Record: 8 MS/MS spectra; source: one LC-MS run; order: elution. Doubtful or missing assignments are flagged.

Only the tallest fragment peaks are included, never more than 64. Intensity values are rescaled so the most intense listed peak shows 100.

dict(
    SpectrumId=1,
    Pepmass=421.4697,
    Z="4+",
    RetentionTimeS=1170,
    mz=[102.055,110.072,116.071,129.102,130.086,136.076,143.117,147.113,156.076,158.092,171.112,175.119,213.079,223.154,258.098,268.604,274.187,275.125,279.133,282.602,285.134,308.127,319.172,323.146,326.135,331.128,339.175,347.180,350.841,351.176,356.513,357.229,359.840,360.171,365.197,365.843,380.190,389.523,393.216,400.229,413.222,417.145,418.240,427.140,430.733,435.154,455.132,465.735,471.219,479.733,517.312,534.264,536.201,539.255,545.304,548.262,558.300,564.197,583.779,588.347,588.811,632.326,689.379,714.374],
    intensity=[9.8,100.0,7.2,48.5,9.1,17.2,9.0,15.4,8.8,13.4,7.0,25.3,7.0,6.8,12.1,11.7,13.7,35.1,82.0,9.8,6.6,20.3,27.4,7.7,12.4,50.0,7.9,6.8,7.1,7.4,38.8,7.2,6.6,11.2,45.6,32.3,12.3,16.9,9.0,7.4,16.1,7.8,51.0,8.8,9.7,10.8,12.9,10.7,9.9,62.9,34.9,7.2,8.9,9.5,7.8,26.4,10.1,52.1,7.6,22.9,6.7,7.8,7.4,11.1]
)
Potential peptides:
1) [Formyl]-RRVEHHDHAVVSGR	30%
Neutral mass: 1681.850 Da
Peak labels: y1 +R 175.119, y3 +SG 319.172, y4 +V 418.240, y5 +V 517.312, y6 +A 588.347, b7(2+) 479.733, b8(2+) +H 548.262, b8(3+) 365.843, b9(2+) +A 583.779, b9(3+) 389.523, y1-17 158.092, y4-18 400.229, b7-17(2+) 471.219, b8-18(2+) 539.255, E immonium 102.055, H immonium 110.072

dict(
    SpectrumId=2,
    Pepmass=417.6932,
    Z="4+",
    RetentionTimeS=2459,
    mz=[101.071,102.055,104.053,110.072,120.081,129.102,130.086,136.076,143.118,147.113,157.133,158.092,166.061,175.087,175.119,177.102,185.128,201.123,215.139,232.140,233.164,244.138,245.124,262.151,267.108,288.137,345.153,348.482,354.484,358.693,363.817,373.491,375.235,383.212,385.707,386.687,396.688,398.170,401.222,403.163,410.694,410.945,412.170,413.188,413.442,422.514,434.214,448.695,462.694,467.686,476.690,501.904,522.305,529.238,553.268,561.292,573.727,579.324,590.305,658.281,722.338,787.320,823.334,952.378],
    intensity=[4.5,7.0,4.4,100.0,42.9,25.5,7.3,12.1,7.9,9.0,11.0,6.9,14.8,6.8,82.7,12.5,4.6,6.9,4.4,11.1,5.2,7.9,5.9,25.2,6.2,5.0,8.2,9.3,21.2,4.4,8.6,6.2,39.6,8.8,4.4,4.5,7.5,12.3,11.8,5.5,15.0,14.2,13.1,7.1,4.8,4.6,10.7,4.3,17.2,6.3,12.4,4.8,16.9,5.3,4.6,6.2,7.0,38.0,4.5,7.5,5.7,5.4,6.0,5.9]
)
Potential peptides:
1) [Formyl]-HEERQDEHGFISR	80%
Neutral mass: 1666.744 Da
Peak labels: y1 +R 175.119, y2 +S 262.151, y3 +I 375.235, y4 +F 522.305, y5 +G 579.324, y6(2+) +H 358.693, b1 +[Formyl]-H 166.061, b6 823.334, b6(2+) 412.170, b7 +E 952.378, b7(2+) 476.690, b8(3+) +H 363.817, b9(2+) +G 573.727, y1-17 158.092, y2-18 244.138, y2-17 245.124, b6-18(2+) 403.163, b7-18(2+) 467.686, a2 267.108, precursor-18(4+) 413.188, internal IS 201.123, internal ERQD 529.238, Q immonium 101.071, E immonium 102.055, H immonium 110.072, F immonium 120.081, precursor-18(4+) isotope 413.442

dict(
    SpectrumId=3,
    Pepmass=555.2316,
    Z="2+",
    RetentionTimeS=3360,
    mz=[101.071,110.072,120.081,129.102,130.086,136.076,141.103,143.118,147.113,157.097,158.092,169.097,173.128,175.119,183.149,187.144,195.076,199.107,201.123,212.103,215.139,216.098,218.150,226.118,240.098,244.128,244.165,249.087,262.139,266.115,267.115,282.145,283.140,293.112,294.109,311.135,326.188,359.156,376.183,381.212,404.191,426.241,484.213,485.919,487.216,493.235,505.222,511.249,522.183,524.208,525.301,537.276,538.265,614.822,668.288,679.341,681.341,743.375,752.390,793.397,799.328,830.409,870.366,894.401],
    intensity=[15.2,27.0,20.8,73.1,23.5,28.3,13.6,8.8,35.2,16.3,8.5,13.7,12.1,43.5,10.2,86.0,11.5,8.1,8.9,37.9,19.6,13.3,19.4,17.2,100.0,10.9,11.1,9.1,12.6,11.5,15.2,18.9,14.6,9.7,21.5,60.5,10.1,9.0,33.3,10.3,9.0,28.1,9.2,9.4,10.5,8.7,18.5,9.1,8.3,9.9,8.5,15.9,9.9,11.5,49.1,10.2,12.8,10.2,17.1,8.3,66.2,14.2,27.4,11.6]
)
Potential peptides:
1) [Formyl]-NPAMYENDK	90%
Modifications: formylation on the N-terminus | Mass error: -0.8 ppm | Matched intensity: 52% | Organism: Mus musculus | Neutral mass: 1108.449 Da
Peak labels: y1 +K 147.113, y2 +D 262.139, y3 +N 376.183, y4 +E 505.222, y5 +Y 668.288, y6 +M 799.328, y7 +A 870.366, y8(2+) +P 484.213, b2 +[Formyl]-NP 240.098, b3 +A 311.135, y1-18 129.102, y1-17 130.086, y2-18 244.128, y3-17 359.156, y4-18 487.216, b3-17 294.109, a2 212.103, a3 283.140, internal PA-28 141.103, internal PA 169.097, internal YE 293.112, internal YEND 522.183, Y immonium 136.076

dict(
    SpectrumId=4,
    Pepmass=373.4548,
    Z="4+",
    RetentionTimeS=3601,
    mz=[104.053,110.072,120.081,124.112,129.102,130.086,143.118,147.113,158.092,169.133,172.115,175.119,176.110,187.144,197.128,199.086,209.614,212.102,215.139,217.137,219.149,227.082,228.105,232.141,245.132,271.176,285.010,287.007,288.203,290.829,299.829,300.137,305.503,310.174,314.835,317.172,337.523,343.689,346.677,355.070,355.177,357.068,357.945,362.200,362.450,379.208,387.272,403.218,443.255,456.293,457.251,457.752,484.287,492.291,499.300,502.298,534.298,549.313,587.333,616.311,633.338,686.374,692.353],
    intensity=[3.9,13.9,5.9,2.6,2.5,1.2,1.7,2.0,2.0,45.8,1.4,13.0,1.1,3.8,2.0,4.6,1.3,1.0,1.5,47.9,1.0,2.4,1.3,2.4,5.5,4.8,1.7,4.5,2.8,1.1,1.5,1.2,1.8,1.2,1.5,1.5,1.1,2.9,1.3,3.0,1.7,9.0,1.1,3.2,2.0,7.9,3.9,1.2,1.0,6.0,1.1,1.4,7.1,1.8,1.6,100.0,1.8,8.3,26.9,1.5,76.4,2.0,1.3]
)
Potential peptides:
1) HK[Carbamidomethyl]TGPNLHGLFGR	20%
2) H[Carbamidomethyl]KTGPNLHGLFGR	10%
3) [Carbamidomethyl]-HKTGPNLHGLFGR	10%
The peaks do not settle the modification site.
Neutral mass: 1489.790 Da
Peak labels under the best match: y1 +R 175.119, y2 +G 232.141, y3 +F 379.208, y4 +L 492.291, y5 +G 549.313, y6 +H 686.374, y6(2+) 343.689, y8(2+) +NL 457.251, y9(3+) +P 337.523, b6 692.353, b6(2+) 346.677, b7(2+) +L 403.218, b8(3+) +H 314.835, y1-17 158.092, H immonium 110.072, F immonium 120.081

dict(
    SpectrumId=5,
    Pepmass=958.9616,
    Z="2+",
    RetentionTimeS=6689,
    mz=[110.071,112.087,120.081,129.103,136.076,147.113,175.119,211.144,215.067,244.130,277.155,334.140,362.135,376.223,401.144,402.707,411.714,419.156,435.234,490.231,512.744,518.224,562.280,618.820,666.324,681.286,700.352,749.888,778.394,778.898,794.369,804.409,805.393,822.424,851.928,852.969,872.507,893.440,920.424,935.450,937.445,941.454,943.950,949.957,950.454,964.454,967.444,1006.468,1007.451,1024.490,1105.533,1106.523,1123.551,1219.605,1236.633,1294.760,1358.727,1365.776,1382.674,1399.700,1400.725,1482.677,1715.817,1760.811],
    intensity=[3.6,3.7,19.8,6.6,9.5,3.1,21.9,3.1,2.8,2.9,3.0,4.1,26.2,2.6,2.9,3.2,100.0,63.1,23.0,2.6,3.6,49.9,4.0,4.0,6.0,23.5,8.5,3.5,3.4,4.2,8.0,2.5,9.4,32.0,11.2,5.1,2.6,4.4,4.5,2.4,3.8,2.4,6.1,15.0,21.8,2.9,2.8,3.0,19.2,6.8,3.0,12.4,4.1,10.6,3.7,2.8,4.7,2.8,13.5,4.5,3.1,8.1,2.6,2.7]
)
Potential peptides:
1) [Formyl]-GEFGVYLVSDGSSRPYR	90%
Modifications: formylation on the N-terminus | Mass error: +1.2 ppm | Matched intensity: 74% | Organism: Mus musculus | Neutral mass: 1915.909 Da
Peak labels: y1 +R 175.119, y3 +PY 435.234, y7 822.424, y8 +D 937.445, y9 +S 1024.490, y9(2+) 512.744, y10 +V 1123.551, y10(2+) 562.280, y11 +L 1236.633, y11(2+) 618.820, y12 +Y 1399.700, y12(2+) 700.352, y13(2+) +V 749.888, y14(2+) +G 778.394, y15(2+) +F 851.928, b2 +[Formyl]-GE 215.067, b3 +F 362.135, b4 +G 419.156, b5 +V 518.224, b6 +Y 681.286, b7 +L 794.369, b8 +V 893.440, b14 1482.677, y7-18 804.409, y7-17 805.393, y8-17 920.424, y9-18 1006.468, y9-17 1007.451, y10-18 1105.533, y10-17 1106.523, y11-17 1219.605, y12-17 1382.674, b4-18 401.144, a3 334.140, a5 490.231, precursor-18(2+) 949.957, precursor-17(2+) 950.454, internal YL 277.155, internal VYL 376.223, R-17 immonium 112.087, F immonium 120.081, Y immonium 136.076, y14(2+) isotope 778.898

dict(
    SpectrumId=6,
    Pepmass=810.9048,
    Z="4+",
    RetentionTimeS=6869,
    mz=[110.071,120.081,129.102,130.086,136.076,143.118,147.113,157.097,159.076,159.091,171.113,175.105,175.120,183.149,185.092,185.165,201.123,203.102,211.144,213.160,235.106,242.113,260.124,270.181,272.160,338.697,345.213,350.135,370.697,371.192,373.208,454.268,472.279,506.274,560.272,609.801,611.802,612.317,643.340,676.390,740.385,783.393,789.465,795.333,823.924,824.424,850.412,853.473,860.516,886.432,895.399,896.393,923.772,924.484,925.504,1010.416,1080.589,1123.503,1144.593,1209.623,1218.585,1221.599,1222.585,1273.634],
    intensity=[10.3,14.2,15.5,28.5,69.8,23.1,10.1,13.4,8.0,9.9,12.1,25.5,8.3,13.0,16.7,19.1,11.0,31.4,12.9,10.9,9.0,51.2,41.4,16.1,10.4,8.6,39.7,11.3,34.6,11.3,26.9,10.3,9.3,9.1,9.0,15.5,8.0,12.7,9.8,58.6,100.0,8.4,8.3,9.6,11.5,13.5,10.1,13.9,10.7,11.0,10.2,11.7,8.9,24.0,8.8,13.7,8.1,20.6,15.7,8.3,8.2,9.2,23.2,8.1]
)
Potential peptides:
1) TTGIVLDS[Formyl]GDGVTHNVPIYEGYALPHAIM[Oxidation]R	25%
2) TTGIVLDSGDGVT[Formyl]HNVPIYEGYALPHAIM[Oxidation]R	15%
The peaks do not settle the modification site.
Neutral mass: 3239.590 Da
Peak labels under the best match: y1 +R 175.120, y4 +AIM[Oxidation] 506.274, y5 +H 643.340, y6 +P 740.385, y6(2+) 370.697, y7 +L 853.473, y10 +GYA 1144.593, y11 +E 1273.634, y14(2+) +PIY 823.924, y25(3+) 923.772, b2 +TT 203.102, b3 +G 260.124, b4 +I 373.208, b5 +V 472.279, y6-64 676.390, y6-64(2+) 338.697, y10-64 1080.589, b2-18 185.092, b3-18 242.113, b5-18 454.268, a2 175.105, a4 345.213, internal GV-28 129.102, internal GI-28 143.118, internal GV 157.097, internal TG 159.076, internal GI 171.113, internal PI-28 183.149, internal IV-28 185.165, internal VT 201.123, internal PI 211.144, internal IV 213.160, internal YA 235.106, internal GIV 270.181, internal TGI 272.160, internal YEG 350.135, internal PIYEG 560.272, H immonium 110.071, Y immonium 136.076, y14(2+) isotope 824.424

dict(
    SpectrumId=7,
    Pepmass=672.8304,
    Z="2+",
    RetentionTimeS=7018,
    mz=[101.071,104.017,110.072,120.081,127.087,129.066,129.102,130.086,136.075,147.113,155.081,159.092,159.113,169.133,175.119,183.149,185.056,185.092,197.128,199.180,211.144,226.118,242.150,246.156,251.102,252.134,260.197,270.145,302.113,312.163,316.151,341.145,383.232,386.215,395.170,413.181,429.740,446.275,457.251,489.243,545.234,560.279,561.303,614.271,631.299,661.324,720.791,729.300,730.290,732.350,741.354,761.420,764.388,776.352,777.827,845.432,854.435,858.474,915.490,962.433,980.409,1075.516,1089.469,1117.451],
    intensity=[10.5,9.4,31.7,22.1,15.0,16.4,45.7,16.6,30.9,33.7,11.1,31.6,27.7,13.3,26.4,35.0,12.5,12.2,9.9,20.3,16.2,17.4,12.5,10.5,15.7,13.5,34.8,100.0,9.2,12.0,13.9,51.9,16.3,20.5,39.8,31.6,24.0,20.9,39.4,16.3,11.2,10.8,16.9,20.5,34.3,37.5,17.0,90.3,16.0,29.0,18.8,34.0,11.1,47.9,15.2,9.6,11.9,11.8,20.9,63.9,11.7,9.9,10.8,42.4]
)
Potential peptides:
1) [Formyl]-LQIWDTAGQER	60%
2) [Formyl]-LQLWDTAGQER	25%
Leucine and isoleucine cannot be told apart here.
Neutral mass: 1343.646 Da
Peak labels under the best match: y1 +R 175.119, y4 +GQE 489.243, y5 +A 560.279, y6 +T 661.324, y7 +D 776.352, y8 +W 962.433, y9 +I 1075.516, b2 +[Formyl]-LQ 270.145, b3 +I 383.232, b2-18 252.134, a2 242.150, Q immonium 101.071, W immonium 159.092

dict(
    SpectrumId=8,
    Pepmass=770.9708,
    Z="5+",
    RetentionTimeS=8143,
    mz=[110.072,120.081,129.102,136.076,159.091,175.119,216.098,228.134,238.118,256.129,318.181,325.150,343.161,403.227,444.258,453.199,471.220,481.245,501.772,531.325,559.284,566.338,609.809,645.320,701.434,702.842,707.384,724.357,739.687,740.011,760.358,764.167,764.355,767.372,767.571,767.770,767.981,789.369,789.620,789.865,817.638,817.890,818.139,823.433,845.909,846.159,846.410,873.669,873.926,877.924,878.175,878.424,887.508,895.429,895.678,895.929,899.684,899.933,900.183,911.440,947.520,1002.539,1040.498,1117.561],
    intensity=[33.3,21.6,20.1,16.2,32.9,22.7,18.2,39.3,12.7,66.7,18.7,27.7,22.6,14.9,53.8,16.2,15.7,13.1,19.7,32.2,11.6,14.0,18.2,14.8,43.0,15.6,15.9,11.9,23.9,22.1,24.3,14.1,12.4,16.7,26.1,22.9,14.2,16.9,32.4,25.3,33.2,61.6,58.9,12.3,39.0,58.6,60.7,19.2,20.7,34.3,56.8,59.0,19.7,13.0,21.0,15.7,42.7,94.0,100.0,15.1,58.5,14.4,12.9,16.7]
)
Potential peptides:
1) [Formyl]-NLSQILSDREEIAHHMQSTLDDATDDWGIKVER	85%
Modifications: formylation on the N-terminus | Mass error: -1.3 ppm | Matched intensity: 42% | Organism: Mus musculus | Neutral mass: 3849.818 Da
Peak labels: y1 +R 175.119, y3 +VE 403.227, y4 +K 531.325, y6 +GI 701.434, y7 +W 887.508, y7(2+) 444.258, y8 +D 1002.539, y8(2+) 501.772, y9 +D 1117.561, y9(2+) 559.284, y10(2+) +T 609.809, y11(2+) +A 645.320, y12(2+) +D 702.842, y13(2+) +D 760.358, y18(2+) 1040.498, y19(3+) +H 739.687, b2 +[Formyl]-NL 256.129, b3 +S 343.161, b4 +Q 471.220, b23(3+) 878.424, b2-18 238.118, b3-18 325.150, b15-17(2+) 877.924, a2 228.134, precursor-18(5+) 767.372, precursor-17(5+) 767.571, internal SQ 216.098, H immonium 110.072, W immonium 159.091, precursor-17(5+) isotope 767.770

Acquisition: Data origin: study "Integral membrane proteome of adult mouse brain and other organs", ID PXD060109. Taxon: Mus musculus. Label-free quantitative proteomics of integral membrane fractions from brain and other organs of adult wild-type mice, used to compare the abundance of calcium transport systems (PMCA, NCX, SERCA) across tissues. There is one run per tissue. Conditions of this sample: genotype: wild type; material: heart; extract: integral membrane fraction (carbonate-extracted); time: adult. Cleaved with trypsin.